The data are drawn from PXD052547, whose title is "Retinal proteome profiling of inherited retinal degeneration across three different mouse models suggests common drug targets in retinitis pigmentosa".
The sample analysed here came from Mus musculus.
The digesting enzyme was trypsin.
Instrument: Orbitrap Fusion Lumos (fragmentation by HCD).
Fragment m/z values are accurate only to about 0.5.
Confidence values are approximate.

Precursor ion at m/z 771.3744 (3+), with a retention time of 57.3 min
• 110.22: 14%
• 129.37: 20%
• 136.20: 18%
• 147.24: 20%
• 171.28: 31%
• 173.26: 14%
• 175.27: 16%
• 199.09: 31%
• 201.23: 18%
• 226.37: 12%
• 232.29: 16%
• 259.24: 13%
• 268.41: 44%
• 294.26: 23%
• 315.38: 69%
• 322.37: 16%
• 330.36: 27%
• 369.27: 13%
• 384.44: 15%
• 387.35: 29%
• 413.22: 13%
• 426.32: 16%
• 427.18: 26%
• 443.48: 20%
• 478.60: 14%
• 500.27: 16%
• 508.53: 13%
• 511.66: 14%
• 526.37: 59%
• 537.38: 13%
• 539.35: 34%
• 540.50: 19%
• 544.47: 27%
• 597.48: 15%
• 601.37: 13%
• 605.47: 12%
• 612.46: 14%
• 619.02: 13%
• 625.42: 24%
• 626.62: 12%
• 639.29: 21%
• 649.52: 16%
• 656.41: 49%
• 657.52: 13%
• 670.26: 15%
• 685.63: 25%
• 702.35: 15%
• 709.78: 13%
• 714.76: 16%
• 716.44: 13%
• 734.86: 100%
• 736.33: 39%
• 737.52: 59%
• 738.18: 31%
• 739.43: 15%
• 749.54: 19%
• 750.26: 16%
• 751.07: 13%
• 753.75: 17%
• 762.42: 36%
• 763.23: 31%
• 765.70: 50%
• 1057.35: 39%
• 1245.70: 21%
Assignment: TPSGNVWVTHEEMENLTAPAK via the M+1 peak
Estimated confidence: 80%
Other contenders: anything else 20%
Peak assignments: 734.86 -> b_13^2, 315.38 -> y_3, 737.52 -> y_20^3, 1057.35 -> y_19^2, 736.33 -> y_13^2, 539.35 -> b_6-NH3, 171.28 -> a_2, 199.09 -> b_2, 685.63 -> y_12^2, 147.24 -> y_1, 201.23 -> y_2-NH3, 714.76 -> y_7, 110.22 -> imm. H, 369.27 -> y_4-NH3